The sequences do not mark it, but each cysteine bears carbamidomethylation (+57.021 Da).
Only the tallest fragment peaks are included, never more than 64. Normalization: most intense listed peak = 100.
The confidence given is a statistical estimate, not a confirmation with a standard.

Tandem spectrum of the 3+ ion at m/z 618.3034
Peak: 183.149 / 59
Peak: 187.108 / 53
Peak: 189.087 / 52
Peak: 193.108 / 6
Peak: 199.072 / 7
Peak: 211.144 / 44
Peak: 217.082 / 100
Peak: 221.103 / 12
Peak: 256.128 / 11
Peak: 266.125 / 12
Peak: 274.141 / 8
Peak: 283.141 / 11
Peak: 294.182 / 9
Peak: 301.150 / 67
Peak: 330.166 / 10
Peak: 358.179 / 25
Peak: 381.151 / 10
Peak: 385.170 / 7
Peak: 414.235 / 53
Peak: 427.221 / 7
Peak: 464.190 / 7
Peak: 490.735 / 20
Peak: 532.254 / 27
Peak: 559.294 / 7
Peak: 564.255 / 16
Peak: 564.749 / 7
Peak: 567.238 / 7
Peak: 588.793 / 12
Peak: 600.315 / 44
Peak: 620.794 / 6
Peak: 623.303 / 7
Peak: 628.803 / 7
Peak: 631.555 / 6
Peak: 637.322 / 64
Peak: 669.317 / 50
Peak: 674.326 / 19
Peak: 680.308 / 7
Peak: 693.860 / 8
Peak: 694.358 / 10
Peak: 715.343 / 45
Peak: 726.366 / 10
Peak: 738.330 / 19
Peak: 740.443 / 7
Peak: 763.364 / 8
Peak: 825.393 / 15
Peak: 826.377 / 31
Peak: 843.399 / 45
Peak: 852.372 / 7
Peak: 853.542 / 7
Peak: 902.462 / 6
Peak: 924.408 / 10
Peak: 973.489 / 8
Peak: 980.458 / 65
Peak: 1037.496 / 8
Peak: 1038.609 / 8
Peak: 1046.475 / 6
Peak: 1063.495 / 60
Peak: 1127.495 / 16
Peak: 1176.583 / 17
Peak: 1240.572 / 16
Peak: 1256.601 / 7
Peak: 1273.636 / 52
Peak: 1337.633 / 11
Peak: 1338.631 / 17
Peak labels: 301.15 -> y3+; 414.24 -> y4+; 600.32 -> y5+; 715.34 -> y6+; 358.18 -> y6++; 843.40 -> y7+; 980.46 -> y8+; 490.74 -> y8++; 1127.50 -> y9+; 564.26 -> y9++; 1240.57 -> y10+; 620.79 -> y10++; 1337.63 -> y11+; 669.32 -> y11++; 187.11 -> b2+; 274.14 -> b3+; 825.39 -> b14++; 283.14 -> y3-H2O+; 826.38 -> y7-NH3+; 1063.50 -> y9-CH4SO+; 532.25 -> y9-CH4SO++; 1176.58 -> y10-CH4SO+; 588.79 -> y10-CH4SO++; 1273.64 -> y11-CH4SO+; 637.32 -> y11-CH4SO++; 256.13 -> b3-H2O+; 385.17 -> b4-H2O+; 183.15 -> internal LP-CO; 189.09 -> internal SE-CO; 199.07 -> internal SE-H2O; 211.14 -> internal LP; 217.08 -> internal SE; 266.13 -> internal HQ; 330.17 -> internal SEL; 381.15 -> internal HQD; 427.22 -> internal SELP; 738.33 -> internal PIM[+15.9949]HQD; 1338.63 -> y11+ M+1
Best candidate: SVSELPIM[+15.9949]HQDWLN[-17.0265]GK (prob. 70%); something else (prob. 30%)
Precursor neutral mass: 1851.888 Da

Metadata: The protease used was trypsin. Run on Q Exactive, fragmented with HCD.